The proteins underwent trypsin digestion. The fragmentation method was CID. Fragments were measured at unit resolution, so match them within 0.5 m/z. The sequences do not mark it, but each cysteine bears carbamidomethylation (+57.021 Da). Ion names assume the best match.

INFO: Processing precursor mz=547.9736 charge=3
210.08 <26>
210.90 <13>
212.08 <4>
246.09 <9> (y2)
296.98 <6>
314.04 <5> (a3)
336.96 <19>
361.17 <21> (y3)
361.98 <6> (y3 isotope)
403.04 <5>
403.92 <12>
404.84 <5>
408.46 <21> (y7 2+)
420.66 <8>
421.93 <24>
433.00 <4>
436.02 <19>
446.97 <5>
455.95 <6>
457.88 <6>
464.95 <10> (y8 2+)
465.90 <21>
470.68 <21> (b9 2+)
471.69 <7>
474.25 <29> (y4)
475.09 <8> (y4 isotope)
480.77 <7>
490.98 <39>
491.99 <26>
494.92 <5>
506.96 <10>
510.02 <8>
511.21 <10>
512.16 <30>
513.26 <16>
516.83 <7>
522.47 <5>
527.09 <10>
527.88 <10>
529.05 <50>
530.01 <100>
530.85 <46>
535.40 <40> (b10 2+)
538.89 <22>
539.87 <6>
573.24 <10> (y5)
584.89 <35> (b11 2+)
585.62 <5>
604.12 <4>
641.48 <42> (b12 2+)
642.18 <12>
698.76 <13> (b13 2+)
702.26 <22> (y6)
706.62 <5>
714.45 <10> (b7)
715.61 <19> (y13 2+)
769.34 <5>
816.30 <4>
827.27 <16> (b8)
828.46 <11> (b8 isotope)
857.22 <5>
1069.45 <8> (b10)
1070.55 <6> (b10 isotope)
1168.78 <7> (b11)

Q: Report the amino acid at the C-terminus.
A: R (arginine).

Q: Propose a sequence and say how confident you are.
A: {"VIEASDVILEVLDAR": "very strong, 99%"}

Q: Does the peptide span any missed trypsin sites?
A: Zero.